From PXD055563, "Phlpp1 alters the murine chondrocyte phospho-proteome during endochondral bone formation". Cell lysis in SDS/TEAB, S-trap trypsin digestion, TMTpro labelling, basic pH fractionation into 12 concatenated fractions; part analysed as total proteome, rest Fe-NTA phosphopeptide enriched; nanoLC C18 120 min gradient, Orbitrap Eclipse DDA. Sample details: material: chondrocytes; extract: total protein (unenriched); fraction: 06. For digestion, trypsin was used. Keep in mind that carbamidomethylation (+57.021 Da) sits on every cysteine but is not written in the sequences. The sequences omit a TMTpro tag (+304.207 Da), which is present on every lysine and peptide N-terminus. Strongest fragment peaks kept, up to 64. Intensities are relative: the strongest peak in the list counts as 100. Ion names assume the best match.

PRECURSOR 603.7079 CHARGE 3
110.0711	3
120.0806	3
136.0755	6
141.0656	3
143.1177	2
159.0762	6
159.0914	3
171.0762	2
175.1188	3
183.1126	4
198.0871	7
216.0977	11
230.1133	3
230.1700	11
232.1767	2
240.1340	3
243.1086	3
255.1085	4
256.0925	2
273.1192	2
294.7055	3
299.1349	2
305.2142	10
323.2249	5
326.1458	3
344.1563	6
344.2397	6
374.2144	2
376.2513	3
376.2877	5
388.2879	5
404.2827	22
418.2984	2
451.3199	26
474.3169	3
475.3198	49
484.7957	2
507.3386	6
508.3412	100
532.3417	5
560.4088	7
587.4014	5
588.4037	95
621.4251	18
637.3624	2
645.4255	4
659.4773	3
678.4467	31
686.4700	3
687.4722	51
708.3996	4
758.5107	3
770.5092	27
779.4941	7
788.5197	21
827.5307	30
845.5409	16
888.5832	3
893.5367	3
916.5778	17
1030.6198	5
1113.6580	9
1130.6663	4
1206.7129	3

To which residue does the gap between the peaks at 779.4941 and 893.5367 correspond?
The gap amounts to 114.0426; the matching residue is asparagine (N) at residue mass 114.0429.

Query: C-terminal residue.
Lysine, K.

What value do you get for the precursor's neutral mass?
(m/z − 1.00728) × 3 = 1808.102 Da.

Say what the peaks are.
y1 +K (451.3199); y2 +G (508.3412); y3 +I (621.4251); y4 +G (678.4467); y5 +T (779.4941); y6 +N (893.5367); b1 +V (404.2827); b2 +A (475.3198); b3 +I (588.4037); b4 +V (687.4722); b5 +T (788.5197); b6 +G (845.5409); b7 +A (916.5778); b8 +N (1030.6198); b5-H2O (770.5092); b6-H2O (827.5307); b9-H2O (1113.6580); a1 (376.2877); a3 (560.4088); a4 (659.4773); a7 (888.5832); internal TG-H2O (141.0656); internal TG (159.0762); internal NT-H2O (198.0871); internal NT (216.0977); internal TGA (230.1133); internal GAN (243.1086); internal NTG-H2O (255.1085); internal NTG (273.1192); internal TGAN (344.1563); cleaved tag (305.2142)

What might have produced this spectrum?
* VAIVTGANTGIGK [99%]

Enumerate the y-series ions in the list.
y1, y2, y3, y4, y5 and y6.

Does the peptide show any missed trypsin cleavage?
No site was missed.

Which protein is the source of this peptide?
Retinol dehydrogenase 11 (Rdh11, Q9QYF1), residues 40 to 52.